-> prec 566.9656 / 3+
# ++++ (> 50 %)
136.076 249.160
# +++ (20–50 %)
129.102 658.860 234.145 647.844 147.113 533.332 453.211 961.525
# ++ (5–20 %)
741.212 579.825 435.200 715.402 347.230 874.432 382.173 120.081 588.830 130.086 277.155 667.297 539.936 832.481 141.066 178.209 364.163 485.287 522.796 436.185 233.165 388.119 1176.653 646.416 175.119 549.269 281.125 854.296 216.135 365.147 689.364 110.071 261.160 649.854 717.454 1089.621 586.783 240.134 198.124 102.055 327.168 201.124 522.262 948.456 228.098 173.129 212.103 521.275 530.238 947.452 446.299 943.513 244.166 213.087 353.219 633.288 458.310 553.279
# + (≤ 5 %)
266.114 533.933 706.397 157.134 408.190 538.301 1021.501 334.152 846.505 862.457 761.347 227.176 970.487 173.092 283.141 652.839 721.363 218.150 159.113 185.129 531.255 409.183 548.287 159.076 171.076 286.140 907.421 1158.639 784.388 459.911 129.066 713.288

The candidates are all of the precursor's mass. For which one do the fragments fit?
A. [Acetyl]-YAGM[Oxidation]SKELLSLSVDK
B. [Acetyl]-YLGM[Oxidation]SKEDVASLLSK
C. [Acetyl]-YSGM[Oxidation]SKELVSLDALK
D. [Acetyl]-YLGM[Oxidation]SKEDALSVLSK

D, i.e. [Acetyl]-YLGM[Oxidation]SKEDALSVLSK. Count of matched b and y ions: 2 for A, 9 for B, 1 for C and 12 for D.

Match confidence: fairly confident, 90%
Fragment matches: 147.113 [y1], 234.145 [y2], 347.230 [y3], 446.299 [y4], 533.332 [y5], 646.416 [y6], 717.454 [y7], 832.481 [y8], 961.525 [y9], 1089.621 [y10], 1176.653 [y11], 588.830 [y11^2], 129.102 [y1-18], 130.086 [y1-17], 216.135 [y2-18], 943.513 [y9-18], 1158.639 [y11-18], 579.825 [y11-18^2], 102.055 [E immonium], 136.076 [Y immonium]